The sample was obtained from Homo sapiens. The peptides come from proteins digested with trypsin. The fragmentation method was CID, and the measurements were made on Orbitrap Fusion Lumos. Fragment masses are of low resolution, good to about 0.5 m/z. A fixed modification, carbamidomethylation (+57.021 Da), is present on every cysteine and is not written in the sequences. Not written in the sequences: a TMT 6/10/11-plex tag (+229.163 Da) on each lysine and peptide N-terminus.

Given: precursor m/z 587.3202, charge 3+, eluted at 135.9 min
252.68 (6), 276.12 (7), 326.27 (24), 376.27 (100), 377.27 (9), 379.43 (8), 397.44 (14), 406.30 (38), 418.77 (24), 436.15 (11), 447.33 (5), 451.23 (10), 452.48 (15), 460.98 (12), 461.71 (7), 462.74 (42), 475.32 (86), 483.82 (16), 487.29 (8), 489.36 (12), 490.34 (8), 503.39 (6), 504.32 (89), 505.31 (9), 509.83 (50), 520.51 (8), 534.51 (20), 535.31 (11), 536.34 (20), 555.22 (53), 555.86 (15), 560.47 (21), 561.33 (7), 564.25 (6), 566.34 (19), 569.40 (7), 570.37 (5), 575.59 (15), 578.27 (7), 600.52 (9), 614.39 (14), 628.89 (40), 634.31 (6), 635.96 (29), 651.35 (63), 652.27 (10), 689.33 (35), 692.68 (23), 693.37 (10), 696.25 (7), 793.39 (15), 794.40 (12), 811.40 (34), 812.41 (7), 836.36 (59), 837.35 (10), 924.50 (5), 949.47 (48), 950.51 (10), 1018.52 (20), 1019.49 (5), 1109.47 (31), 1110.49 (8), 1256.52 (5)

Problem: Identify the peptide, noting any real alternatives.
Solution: TGDSVFLCFQK
Chance of being right: 99%

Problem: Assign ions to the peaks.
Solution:
- y2^2+, 252.68
- y3^2+, 326.27
- y1, 376.27
- y1 iso1, 377.27
- y4^2+, 406.30
- b6^2+, 418.77
- y5^2+, 462.74
- b7^2+ or a3, 475.32
- y2-NH3, 487.29
- b3, 503.39
- y2, 504.32
- y2 iso1, 505.31
- y6^2+, 536.34
- b8^2+, 555.22
- b9^2+, 628.89
- y3-NH3, 634.31
- y3, 651.35
- y3 iso1, 652.27
- b5, 689.33
- b10^2+, 692.68
- y4-H2O, 793.39
- y4, 811.40
- y4 iso1, 812.41
- b6, 836.36
- b6 iso1, 837.35
- y5, 924.50
- b7, 949.47
- b7 iso1, 950.51
- b8, 1109.47
- b8 iso1, 1110.49
- b9, 1256.52

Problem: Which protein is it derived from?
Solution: Ras-related protein Rab-28 (RAB28, P51157), residues 162 to 172.

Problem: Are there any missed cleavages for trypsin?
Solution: There are none.